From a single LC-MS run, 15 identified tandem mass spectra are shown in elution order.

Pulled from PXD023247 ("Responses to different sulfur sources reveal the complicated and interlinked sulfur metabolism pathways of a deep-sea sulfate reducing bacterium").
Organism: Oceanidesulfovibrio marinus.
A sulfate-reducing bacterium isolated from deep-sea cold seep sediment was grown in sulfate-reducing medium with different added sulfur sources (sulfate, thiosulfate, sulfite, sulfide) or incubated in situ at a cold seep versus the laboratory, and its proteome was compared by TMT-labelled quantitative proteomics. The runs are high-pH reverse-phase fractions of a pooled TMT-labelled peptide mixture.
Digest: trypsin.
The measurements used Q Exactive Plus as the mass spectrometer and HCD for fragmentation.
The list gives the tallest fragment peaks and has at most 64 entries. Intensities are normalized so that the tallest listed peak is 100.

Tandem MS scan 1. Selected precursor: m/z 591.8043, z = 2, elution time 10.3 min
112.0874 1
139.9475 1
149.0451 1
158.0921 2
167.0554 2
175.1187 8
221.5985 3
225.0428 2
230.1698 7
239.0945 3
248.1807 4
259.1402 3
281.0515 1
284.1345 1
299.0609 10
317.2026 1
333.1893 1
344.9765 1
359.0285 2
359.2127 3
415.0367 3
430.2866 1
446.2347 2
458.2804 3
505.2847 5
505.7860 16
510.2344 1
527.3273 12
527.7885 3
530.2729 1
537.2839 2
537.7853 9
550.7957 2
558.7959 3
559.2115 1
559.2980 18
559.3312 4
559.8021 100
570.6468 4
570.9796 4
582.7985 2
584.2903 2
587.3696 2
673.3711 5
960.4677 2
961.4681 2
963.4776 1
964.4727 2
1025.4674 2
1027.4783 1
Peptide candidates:
* [+229.1629]-SNLESM[+15.9949]TR [0.90]
PTMs: a TMT 6/10/11-plex tag on the N-terminus and oxidation on M6 | Monoisotopic mass: 1181.5913 Da | Matched intensity: 48% | Bonds covered: 3 of 7 | Observed mass: 1181.594 Da
Labelled peaks: 112.0874 [immonium R-17], 158.0921 [y1-17], 175.1187 [y1], 230.1698 [whole tag], 259.1402 [y2-17], 317.2026 [b1], 446.2347 [y4-64], 510.2344 [y4], 559.8021 [parent-64(2+)], 582.7985 [parent-18(2+)], 673.3711 [b4]

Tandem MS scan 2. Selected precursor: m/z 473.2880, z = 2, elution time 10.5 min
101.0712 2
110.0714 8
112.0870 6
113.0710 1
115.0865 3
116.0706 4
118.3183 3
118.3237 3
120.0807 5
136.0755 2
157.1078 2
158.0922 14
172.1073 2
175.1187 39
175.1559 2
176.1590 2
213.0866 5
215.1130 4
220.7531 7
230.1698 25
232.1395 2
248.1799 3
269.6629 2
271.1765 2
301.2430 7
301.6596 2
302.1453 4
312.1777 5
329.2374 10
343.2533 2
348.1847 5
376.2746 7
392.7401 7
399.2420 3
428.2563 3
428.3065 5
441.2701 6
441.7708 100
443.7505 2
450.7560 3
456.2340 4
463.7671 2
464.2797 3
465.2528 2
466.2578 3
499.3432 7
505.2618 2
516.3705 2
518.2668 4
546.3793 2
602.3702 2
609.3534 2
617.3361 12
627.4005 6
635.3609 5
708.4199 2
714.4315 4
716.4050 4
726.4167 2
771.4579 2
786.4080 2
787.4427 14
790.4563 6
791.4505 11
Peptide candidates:
* [+229.1629]-VVAQSGR [0.99]
PTMs: a TMT 6/10/11-plex tag on the N-terminus | Monoisotopic mass: 944.5606 Da | Matched intensity: 38% | Bonds covered: 6 of 6 | Observed mass: 944.561 Da
Labelled peaks: 101.0712 [immonium Q], 112.0870 [immonium R-17], 157.1078 [y1-18], 158.0922 [y1-17], 175.1187 [y1], 215.1130 [y2-17], 230.1698 [whole tag], 232.1395 [y2], 301.2430 [a1], 302.1453 [y3-17], 329.2374 [b1], 428.3065 [b2], 464.2797 [parent-18(2+)], 499.3432 [b3], 518.2668 [y5], 617.3361 [y6], 627.4005 [b4], 714.4315 [b5], 771.4579 [b6]

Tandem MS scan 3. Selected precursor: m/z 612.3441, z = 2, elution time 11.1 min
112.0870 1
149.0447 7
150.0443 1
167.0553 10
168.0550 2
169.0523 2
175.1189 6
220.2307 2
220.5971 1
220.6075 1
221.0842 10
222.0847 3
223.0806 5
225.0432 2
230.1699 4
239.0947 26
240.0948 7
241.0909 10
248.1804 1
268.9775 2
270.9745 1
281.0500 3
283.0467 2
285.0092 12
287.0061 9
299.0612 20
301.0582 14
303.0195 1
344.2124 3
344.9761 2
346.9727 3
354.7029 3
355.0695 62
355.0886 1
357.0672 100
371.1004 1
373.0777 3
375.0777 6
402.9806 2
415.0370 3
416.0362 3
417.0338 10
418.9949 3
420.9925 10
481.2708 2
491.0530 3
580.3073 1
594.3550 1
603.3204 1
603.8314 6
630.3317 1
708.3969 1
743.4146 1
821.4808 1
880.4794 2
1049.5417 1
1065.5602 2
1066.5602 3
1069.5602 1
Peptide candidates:
* [+229.1629]-NHLNLNNR [0.90]
PTMs: a TMT 6/10/11-plex tag on the N-terminus | Monoisotopic mass: 1222.6734 Da | Matched intensity: 8% | Bonds covered: 6 of 7 | Observed mass: 1222.674 Da
Labelled peaks: 112.0870 [immonium R-17], 175.1189 [y1], 230.1699 [whole tag], 344.2124 [b1], 354.7029 [b4(2+)], 481.2708 [b2], 594.3550 [b3], 603.8314 [parent-17(2+)], 630.3317 [y5], 708.3969 [b4], 743.4146 [y6], 821.4808 [b5], 880.4794 [y7]

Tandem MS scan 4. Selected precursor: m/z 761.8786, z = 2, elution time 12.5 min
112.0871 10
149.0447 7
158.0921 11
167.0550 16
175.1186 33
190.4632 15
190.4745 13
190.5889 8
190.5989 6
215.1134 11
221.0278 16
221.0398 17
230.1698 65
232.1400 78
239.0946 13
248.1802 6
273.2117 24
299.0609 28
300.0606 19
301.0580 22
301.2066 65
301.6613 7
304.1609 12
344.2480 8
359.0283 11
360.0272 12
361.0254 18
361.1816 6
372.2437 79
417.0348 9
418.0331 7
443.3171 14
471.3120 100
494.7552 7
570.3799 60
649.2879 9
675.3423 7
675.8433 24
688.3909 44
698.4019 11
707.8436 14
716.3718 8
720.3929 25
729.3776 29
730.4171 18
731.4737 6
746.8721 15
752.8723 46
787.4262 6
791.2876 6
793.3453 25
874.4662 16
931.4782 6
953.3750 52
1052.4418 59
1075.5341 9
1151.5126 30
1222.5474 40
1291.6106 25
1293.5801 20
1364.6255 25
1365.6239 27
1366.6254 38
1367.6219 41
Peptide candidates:
* [+229.1629]-AAVVC[+57.0215]GSGGSSEGR [0.99]
PTMs: a TMT 6/10/11-plex tag on the N-terminus and carbamidomethylation on C5 | Monoisotopic mass: 1521.7408 Da | Matched intensity: 60% | Bonds covered: 12 of 13 | Observed mass: 1521.743 Da
Labelled peaks: 112.0871 [immonium R-17], 158.0921 [y1-17], 175.1186 [y1], 215.1134 [y2-17], 230.1698 [whole tag], 232.1400 [y2], 273.2117 [a1], 301.2066 [b1], 344.2480 [a2], 361.1816 [y3], 372.2437 [b2], 443.3171 [a3], 471.3120 [b3], 570.3799 [b4], 649.2879 [y7], 730.4171 [b5], 752.8723 [parent-18(2+)], 787.4262 [b6], 793.3453 [y9], 874.4662 [b7], 931.4782 [b8], 953.3750 [y10], 1052.4418 [y11], 1075.5341 [b10], 1151.5126 [y12], 1222.5474 [y13], 1291.6106 [b12]

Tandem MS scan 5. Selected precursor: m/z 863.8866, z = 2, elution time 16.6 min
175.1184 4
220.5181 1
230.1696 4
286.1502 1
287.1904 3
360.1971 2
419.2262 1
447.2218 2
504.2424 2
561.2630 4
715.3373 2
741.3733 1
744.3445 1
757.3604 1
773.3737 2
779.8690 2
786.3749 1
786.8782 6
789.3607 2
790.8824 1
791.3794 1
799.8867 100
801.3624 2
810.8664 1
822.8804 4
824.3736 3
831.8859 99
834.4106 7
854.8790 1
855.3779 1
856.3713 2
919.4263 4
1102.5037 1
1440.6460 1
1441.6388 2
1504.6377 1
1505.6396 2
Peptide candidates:
* [+229.1629]-GC[+57.0215]GGPGFGPGM[+15.9949]M[+15.9949]GQR [0.90]
PTMs: a TMT 6/10/11-plex tag on the N-terminus, carbamidomethylation on C2, oxidation on M11 and oxidation on M12 | Monoisotopic mass: 1725.7588 Da | Matched intensity: 49% | Bonds covered: 8 of 14 | Observed mass: 1725.759 Da
Labelled peaks: 175.1184 [y1], 230.1696 [whole tag], 286.1502 [y2-17], 287.1904 [b1], 360.1971 [y3], 419.2262 [a2], 447.2218 [b2], 504.2424 [b3], 561.2630 [b4], 715.3373 [b6], 744.3445 [y7-64], 801.3624 [y8-64], 831.8859 [parent-64(2+)], 854.8790 [parent-18(2+)], 855.3779 [parent-17(2+)], 919.4263 [b8], 1102.5037 [y11-64]

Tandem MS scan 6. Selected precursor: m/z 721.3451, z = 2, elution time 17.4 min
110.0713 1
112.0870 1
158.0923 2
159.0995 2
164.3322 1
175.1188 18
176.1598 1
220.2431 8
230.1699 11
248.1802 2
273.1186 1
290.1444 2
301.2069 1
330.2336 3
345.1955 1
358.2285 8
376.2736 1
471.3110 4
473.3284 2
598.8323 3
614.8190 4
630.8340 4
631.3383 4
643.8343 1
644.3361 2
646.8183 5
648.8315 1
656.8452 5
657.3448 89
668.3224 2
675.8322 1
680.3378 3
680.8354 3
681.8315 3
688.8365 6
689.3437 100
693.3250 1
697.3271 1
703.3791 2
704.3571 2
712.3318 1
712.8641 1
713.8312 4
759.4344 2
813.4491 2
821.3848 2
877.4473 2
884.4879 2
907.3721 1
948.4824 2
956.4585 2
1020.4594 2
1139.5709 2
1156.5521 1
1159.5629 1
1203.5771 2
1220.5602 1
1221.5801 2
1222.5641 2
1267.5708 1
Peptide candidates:
* [+229.1629]-QLC[+57.0215]M[+15.9949]VAGM[+15.9949]DR [0.90]
PTMs: a TMT 6/10/11-plex tag on the N-terminus, carbamidomethylation on C3, oxidation on M4 and oxidation on M8 | Monoisotopic mass: 1440.6726 Da | Matched intensity: 48% | Bonds covered: 7 of 9 | Observed mass: 1440.676 Da
Labelled peaks: 112.0870 [immonium R-17], 158.0923 [y1-17], 175.1188 [y1], 230.1699 [whole tag], 273.1186 [y2-17], 290.1444 [y2], 330.2336 [a1], 358.2285 [b1], 471.3110 [b2], 631.3383 [b3], 689.3437 [parent-64(2+)], 712.3318 [parent-18(2+)], 813.4491 [b5-64], 877.4473 [b5], 884.4879 [b6-64], 907.3721 [y8-64], 948.4824 [b6], 1020.4594 [y9-64], 1267.5708 [b9]

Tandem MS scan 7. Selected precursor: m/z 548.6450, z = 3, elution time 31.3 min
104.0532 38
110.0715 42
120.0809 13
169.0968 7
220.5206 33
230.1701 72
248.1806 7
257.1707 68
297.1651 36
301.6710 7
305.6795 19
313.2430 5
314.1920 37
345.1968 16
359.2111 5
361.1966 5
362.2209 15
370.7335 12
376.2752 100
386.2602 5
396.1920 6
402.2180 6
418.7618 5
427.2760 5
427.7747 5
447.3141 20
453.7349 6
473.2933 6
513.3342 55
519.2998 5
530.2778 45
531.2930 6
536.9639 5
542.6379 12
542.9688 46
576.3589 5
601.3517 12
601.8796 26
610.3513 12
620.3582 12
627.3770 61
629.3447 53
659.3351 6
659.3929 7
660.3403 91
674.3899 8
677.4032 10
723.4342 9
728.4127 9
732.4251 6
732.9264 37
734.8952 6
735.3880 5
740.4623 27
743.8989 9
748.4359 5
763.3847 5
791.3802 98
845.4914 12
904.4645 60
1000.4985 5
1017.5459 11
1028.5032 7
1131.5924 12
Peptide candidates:
* [+229.1629]-ETAEMLLNHK[+229.1629] [0.99]
PTMs: a TMT 6/10/11-plex tag on the N-terminus and a TMT 6/10/11-plex tag on K10 | Monoisotopic mass: 1642.9118 Da | Matched intensity: 66% | Bonds covered: 8 of 9 | Observed mass: 1642.913 Da
Labelled peaks: 104.0532 [immonium M], 110.0715 [immonium H], 230.1701 [whole tag], 257.1707 [y2(2+)], 305.6795 [y3-17(2+)], 314.1920 [y3(2+)], 359.2111 [b1], 362.2209 [y4-17(2+)], 370.7335 [y4(2+)], 376.2752 [y1], 418.7618 [y5-17(2+)], 427.2760 [y5(2+)], 427.7747 [y5(2+)+i], 513.3342 [y2], 531.2930 [b3], 542.6379 [parent-18(3+)], 542.9688 [parent-17(3+)], 610.3513 [y3-17], 627.3770 [y3], 660.3403 [b4], 723.4342 [y4-17], 740.4623 [y4], 763.3847 [a5], 791.3802 [b5], 904.4645 [b6], 1017.5459 [b7], 1131.5924 [b8]

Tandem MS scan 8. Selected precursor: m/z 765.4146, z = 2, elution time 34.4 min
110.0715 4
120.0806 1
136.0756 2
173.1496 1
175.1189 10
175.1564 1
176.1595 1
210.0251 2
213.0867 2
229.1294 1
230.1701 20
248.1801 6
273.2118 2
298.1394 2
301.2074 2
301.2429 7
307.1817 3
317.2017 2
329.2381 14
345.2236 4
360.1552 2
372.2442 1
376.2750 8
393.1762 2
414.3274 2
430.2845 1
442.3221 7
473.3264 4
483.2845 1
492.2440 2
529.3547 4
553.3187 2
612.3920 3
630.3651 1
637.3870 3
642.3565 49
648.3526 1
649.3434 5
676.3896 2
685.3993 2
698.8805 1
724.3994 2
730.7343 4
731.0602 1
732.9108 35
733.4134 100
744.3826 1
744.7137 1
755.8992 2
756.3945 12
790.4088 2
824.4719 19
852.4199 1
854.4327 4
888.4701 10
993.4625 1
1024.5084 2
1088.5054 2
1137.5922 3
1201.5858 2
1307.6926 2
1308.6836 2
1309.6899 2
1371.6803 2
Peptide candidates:
* [+229.1629]-VISM[+15.9949]PDPAEVAR [0.99]
PTMs: a TMT 6/10/11-plex tag on the N-terminus and oxidation on M4 | Monoisotopic mass: 1528.8122 Da | Matched intensity: 66% | Bonds covered: 7 of 11 | Observed mass: 1528.815 Da
Labelled peaks: 175.1189 [y1], 229.1294 [y2-17], 230.1701 [whole tag], 298.1394 [int PAE], 301.2429 [a1], 329.2381 [b1], 345.2236 [y3], 414.3274 [a2], 442.3221 [b2], 529.3547 [b3], 612.3920 [b4-64], 642.3565 [y6], 676.3896 [b4], 733.4134 [parent-64(2+)], 824.4719 [b6-64], 854.4327 [y8], 888.4701 [b6], 1024.5084 [y10-64], 1088.5054 [y10], 1137.5922 [y11-64], 1201.5858 [y11]

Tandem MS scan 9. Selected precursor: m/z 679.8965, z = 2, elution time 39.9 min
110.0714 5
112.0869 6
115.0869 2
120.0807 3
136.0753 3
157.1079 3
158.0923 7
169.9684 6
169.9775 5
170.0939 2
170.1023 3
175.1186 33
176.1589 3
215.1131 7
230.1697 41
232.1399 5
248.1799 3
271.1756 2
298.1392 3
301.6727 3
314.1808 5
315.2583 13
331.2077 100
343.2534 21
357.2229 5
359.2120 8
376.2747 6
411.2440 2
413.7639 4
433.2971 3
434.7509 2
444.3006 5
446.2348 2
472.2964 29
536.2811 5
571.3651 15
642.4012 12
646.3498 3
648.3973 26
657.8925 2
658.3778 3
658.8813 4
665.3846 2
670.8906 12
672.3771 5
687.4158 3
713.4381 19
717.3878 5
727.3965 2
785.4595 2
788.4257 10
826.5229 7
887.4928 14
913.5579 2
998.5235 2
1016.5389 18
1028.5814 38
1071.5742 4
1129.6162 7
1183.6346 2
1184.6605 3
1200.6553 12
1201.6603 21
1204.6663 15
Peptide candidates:
* [+229.1629]-IEVAALSDVGR [0.99]
PTMs: a TMT 6/10/11-plex tag on the N-terminus | Monoisotopic mass: 1357.7768 Da | Matched intensity: 70% | Bonds covered: 10 of 10 | Observed mass: 1357.778 Da
Labelled peaks: 112.0869 [immonium R-17], 157.1079 [y1-18], 158.0923 [y1-17], 175.1186 [y1], 215.1131 [y2-17], 230.1697 [whole tag], 232.1399 [y2], 314.1808 [y3-17], 315.2583 [a1], 331.2077 [y3], 343.2534 [b1], 444.3006 [a2], 446.2348 [y4], 472.2964 [b2], 571.3651 [b3], 642.4012 [b4], 646.3498 [y6], 670.8906 [parent-18(2+)], 713.4381 [b5], 717.3878 [y7], 788.4257 [y8], 826.5229 [b6], 887.4928 [y9], 913.5579 [b7], 998.5235 [y10-18], 1016.5389 [y10], 1028.5814 [b8], 1184.6605 [b10]

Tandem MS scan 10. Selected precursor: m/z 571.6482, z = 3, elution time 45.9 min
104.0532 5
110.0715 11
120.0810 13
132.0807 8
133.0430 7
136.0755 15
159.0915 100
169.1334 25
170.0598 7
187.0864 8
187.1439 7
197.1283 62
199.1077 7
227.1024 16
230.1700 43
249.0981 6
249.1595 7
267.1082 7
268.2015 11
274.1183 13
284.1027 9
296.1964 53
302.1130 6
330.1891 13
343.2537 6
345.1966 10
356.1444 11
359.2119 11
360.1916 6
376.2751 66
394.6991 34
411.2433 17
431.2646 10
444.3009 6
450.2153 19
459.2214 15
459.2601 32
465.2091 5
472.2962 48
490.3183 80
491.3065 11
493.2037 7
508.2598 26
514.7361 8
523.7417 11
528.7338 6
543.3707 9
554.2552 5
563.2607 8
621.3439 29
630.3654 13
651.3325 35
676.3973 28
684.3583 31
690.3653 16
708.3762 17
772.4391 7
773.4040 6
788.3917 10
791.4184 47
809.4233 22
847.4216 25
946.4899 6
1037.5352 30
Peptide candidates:
* [+229.1629]-DYLSTLDWNK[+229.1629] [0.99]
PTMs: a TMT 6/10/11-plex tag on the N-terminus and a TMT 6/10/11-plex tag on K10 | Monoisotopic mass: 1711.9187 Da | Matched intensity: 45% | Bonds covered: 9 of 9 | Observed mass: 1711.923 Da
Labelled peaks: 136.0755 [immonium Y], 159.0915 [immonium W], 230.1700 [whole tag], 274.1183 [int DW-28], 302.1130 [int DW], 330.1891 [y3-17(2+)], 345.1966 [b1], 376.2751 [y1], 490.3183 [y2], 508.2598 [b2], 621.3439 [b3], 676.3973 [y3], 690.3653 [b4-18], 708.3762 [b4], 791.4184 [y4], 809.4233 [b5], 1037.5352 [b7]

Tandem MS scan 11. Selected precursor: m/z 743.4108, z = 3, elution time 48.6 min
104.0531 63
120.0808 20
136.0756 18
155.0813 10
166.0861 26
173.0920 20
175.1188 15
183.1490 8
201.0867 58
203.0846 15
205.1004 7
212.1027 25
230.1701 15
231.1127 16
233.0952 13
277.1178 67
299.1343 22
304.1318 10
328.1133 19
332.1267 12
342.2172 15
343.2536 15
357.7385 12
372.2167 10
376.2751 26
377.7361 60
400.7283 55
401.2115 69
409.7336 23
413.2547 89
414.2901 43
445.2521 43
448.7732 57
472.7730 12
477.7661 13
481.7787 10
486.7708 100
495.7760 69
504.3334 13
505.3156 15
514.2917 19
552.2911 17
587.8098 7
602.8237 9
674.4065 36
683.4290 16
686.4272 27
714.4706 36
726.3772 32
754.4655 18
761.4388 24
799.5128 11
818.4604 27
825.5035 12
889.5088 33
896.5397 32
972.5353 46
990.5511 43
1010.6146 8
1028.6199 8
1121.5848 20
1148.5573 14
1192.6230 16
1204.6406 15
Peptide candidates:
* [+229.1629]-VSPLGAAALAGTTYPIDPER [0.90]
PTMs: a TMT 6/10/11-plex tag on the N-terminus | Monoisotopic mass: 2227.2051 Da | Matched intensity: 14% | Bonds covered: 8 of 19 | Observed mass: 2227.211 Da
Labelled peaks: 136.0756 [immonium Y], 175.1188 [y1], 230.1701 [whole tag], 401.2115 [y3], 683.4290 [b5], 726.3772 [y6], 754.4655 [b6], 825.5035 [b7], 896.5397 [b8], 1148.5573 [y10]

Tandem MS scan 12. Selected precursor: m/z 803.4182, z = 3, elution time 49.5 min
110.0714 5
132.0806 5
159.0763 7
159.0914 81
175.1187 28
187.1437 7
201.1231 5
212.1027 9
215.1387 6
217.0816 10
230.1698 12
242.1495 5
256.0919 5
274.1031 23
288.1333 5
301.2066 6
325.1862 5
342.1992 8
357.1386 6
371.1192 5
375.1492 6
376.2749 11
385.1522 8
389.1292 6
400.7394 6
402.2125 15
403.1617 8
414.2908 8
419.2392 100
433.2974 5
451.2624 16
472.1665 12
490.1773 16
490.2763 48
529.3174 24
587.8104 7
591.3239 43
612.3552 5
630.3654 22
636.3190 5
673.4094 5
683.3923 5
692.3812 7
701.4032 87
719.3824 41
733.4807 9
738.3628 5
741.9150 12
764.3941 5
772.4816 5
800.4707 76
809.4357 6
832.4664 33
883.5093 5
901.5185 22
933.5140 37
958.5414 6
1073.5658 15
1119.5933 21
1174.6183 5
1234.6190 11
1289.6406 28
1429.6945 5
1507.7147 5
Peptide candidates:
* [+229.1629]-ALDTAVTGDTDWTLQTAPFR [0.99]
PTMs: a TMT 6/10/11-plex tag on the N-terminus | Monoisotopic mass: 2407.2222 Da | Matched intensity: 84% | Bonds covered: 18 of 19 | Observed mass: 2407.233 Da
Labelled peaks: 159.0763 [int TG], 159.0914 [immonium W], 175.1187 [y1], 187.1437 [int TL-28], 201.1231 [int VT], 215.1387 [int TL], 217.0816 [int DT], 230.1698 [whole tag], 242.1495 [int LQ], 256.0919 [int TGD-18], 274.1031 [int TGD], 288.1333 [int WT], 301.2066 [b1], 375.1492 [int TGDT], 385.1522 [int TDW-18], 389.1292 [int GDTD], 402.2125 [y3-17], 403.1617 [int TDW], 414.2908 [b2], 419.2392 [y3], 490.2763 [y4], 529.3174 [b3], 591.3239 [y5], 612.3552 [b4-18], 630.3654 [b4], 673.4094 [a5], 683.3923 [b5-18], 701.4032 [b5], 719.3824 [y6], 800.4707 [b6], 832.4664 [y7], 883.5093 [b7-18], 901.5185 [b7], 933.5140 [y8], 958.5414 [b8], 1073.5658 [b9], 1119.5933 [y9], 1174.6183 [b10], 1234.6190 [y10], 1289.6406 [b11], 1507.7147 [y13]

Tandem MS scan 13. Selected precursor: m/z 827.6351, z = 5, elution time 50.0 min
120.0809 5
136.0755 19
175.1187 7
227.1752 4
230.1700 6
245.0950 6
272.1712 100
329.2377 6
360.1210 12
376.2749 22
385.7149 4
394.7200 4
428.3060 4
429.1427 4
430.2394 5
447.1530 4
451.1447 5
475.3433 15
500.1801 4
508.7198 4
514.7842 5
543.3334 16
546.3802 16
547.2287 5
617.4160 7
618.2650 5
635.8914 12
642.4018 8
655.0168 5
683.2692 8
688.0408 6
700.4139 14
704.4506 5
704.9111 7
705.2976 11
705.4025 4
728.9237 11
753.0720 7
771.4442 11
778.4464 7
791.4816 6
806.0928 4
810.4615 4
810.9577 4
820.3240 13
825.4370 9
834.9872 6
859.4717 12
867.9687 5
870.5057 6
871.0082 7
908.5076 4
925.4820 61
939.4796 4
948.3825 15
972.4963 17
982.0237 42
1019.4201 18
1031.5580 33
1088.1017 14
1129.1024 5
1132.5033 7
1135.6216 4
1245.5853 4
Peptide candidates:
* [+229.1629]-LRPVELPM[+15.9949]AGVFLAGTC[+57.0215]QAPM[+15.9949]DVGEVSNAASSAAVK[+229.1629] [0.90]
PTMs: a TMT 6/10/11-plex tag on the N-terminus, oxidation on M8, carbamidomethylation on C17, oxidation on M21 and a TMT 6/10/11-plex tag on K36 | Monoisotopic mass: 4133.1365 Da | Matched intensity: 17% | Bonds covered: 11 of 35 | Observed mass: 4133.139 Da
Labelled peaks: 120.0809 [immonium F], 230.1700 [whole tag], 376.2749 [y1], 475.3433 [y2], 546.3802 [y3], 617.4160 [y4], 704.4506 [y5], 704.9111 [b11(2+)], 778.4464 [b12(2+)], 791.4816 [y6], 834.9872 [b13(2+)], 870.5057 [b14(2+)], 871.0082 [b14(2+)+i], 939.4796 [y17(2+)], 1129.1024 [b19(2+)]

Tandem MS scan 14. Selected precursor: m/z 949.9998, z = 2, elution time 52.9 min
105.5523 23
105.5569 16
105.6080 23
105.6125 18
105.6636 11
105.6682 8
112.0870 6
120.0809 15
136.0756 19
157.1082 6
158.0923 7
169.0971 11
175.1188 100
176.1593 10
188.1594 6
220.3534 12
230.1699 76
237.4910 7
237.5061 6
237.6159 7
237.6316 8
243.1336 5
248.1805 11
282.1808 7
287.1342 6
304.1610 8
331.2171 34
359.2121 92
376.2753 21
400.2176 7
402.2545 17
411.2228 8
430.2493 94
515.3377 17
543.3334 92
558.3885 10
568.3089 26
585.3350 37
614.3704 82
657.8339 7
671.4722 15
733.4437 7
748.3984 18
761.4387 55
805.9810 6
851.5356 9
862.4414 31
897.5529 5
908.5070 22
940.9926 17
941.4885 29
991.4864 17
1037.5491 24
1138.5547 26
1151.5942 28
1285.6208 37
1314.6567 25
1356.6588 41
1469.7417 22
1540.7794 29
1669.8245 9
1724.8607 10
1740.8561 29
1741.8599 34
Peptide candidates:
* [+229.1629]-EALAFFENYPALER [0.99]
PTMs: a TMT 6/10/11-plex tag on the N-terminus | Monoisotopic mass: 1897.9777 Da | Matched intensity: 79% | Bonds covered: 11 of 13 | Observed mass: 1897.985 Da
Labelled peaks: 112.0870 [immonium R-17], 120.0809 [immonium F], 136.0756 [immonium Y], 157.1082 [y1-18], 158.0923 [y1-17], 169.0971 [int PA], 175.1188 [y1], 230.1699 [whole tag], 243.1336 [int LE], 282.1808 [int PAL], 287.1342 [y2-17], 304.1610 [y2], 331.2171 [a1], 359.2121 [b1], 400.2176 [y3-17], 402.2545 [a2], 411.2228 [int PALE], 430.2493 [b2], 515.3377 [a3], 543.3334 [b3], 568.3089 [y5-17], 585.3350 [y5], 614.3704 [b4], 733.4437 [a5], 748.3984 [y6], 761.4387 [b5], 862.4414 [y7], 908.5070 [b6], 940.9926 [parent-18(2+)], 941.4885 [parent-17(2+)], 991.4864 [y8], 1037.5491 [b7], 1138.5547 [y9], 1151.5942 [b8], 1285.6208 [y10], 1314.6567 [b9], 1356.6588 [y11], 1469.7417 [y12], 1540.7794 [y13], 1724.8607 [b13]

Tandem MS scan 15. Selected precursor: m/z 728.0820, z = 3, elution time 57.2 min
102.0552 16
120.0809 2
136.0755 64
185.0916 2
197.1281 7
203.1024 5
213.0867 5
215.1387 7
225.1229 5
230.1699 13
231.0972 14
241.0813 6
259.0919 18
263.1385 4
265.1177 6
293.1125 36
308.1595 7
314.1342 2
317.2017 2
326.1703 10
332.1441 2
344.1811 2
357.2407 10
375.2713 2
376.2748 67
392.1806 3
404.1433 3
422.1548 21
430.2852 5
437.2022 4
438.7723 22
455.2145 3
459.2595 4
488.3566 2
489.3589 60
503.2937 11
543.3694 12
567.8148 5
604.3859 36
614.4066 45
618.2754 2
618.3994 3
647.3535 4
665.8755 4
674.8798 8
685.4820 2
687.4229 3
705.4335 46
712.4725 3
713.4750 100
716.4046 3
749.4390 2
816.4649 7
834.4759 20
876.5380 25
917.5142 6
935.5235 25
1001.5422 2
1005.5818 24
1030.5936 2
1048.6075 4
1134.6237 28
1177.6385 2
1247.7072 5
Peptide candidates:
* [+229.1629]-SLLAVYEELTETDLK[+229.1629] [0.99]
PTMs: a TMT 6/10/11-plex tag on the N-terminus and a TMT 6/10/11-plex tag on K15 | Monoisotopic mass: 2181.2186 Da | Matched intensity: 88% | Bonds covered: 14 of 14 | Observed mass: 2181.224 Da
Labelled peaks: 102.0552 [immonium E], 136.0755 [immonium Y], 197.1281 [int LT-18], 203.1024 [int TE-28], 213.0867 [int TE-18], 215.1387 [int LT], 230.1699 [whole tag], 231.0972 [int TE], 241.0813 [int EE-18], 259.0919 [int EE], 263.1385 [int VY], 265.1177 [int YE-28], 293.1125 [int YE], 314.1342 [int TET-18], 317.2017 [b1], 326.1703 [int ELT-18], 332.1441 [int TET], 344.1811 [int ELT], 376.2748 [y1], 392.1806 [int VYE], 404.1433 [int YEE-18], 422.1548 [int YEE], 430.2852 [b2], 459.2595 [y6-18(2+)], 489.3589 [y2], 543.3694 [b3], 604.3859 [y3], 614.4066 [b4], 685.4820 [a5], 687.4229 [y4-18], 705.4335 [y4], 713.4750 [b5], 816.4649 [y5-18], 834.4759 [y5], 876.5380 [b6], 917.5142 [y6-18], 935.5235 [y6], 1005.5818 [b7], 1030.5936 [y7-18], 1048.6075 [y7], 1134.6237 [b8], 1247.7072 [b9]